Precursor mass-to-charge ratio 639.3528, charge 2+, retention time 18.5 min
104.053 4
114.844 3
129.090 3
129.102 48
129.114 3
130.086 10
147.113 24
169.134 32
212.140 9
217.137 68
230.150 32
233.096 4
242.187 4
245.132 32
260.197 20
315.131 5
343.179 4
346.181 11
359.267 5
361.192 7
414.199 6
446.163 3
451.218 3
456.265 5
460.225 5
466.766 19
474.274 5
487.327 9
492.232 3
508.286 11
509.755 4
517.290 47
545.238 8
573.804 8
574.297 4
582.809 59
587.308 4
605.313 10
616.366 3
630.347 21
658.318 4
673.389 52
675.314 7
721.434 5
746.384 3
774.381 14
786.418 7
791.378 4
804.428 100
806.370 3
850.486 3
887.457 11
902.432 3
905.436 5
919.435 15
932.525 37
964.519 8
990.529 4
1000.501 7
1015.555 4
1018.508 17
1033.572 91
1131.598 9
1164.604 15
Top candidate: IMTKMGEQVLK (0.99)
Theoretical neutral mass: 1276.6883 Da
Matched intensity: 88%
Bonds covered: 10 of 10
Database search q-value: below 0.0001
Source protein: Phosphoenolpyruvate carboxykinase [GTP] (pckG, B2URF0)
Protein positions: 147-157
Organism: Akkermansia muciniphila
Neutral mass: 1276.691 Da
Order not shown by the fragments: none
Annotation:
104.053,immonium M
129.102,y(1)-H2O
130.086,y(1)-NH3
147.113,y(1)
212.140,TK-H2O internal
217.137,a(2)
230.150,TK internal
233.096,MT internal
242.187,y(2)-H2O
245.132,b(2)
260.197,y(2)
315.131,GEQ internal
343.179,MTK-H2O internal
346.181,b(3)
359.267,y(3)
361.192,MTK internal
414.199,GEQV internal
451.218,b(8)-H2O++
456.265,b(4)-H2O
460.225,b(8)++
466.766,y(8)++
474.274,b(4)
487.327,y(4)
492.232,MTKM internal
508.286,y(9)-H2O++
509.755,b(9)++
517.290,y(9)++
573.804,y(10)-H2O++
574.297,y(10)-NH3++
582.809,y(10)++
587.308,b(5)-H2O
605.313,b(5)
616.366,y(5)
630.347,precursor-H2O++
673.389,y(6)
786.418,y(7)-H2O
791.378,b(7)
804.428,y(7)
919.435,b(8)
932.525,y(8)
1000.501,b(9)-H2O
1015.555,y(9)-H2O
1018.508,b(9)
1033.572,y(9)
1131.598,b(10)
1164.604,y(10)

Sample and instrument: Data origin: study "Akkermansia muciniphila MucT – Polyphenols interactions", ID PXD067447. The sample material stems from Akkermansia muciniphila ATCC BAA-835. Recorded for this sample: strain: MucT (ATCC BAA-835); material: cells; medium: basal medium; treatment: vehicle control; time: 12 h. Digested with trypsin. Mass spectrometer Orbitrap Exploris 480, fragmentation HCD.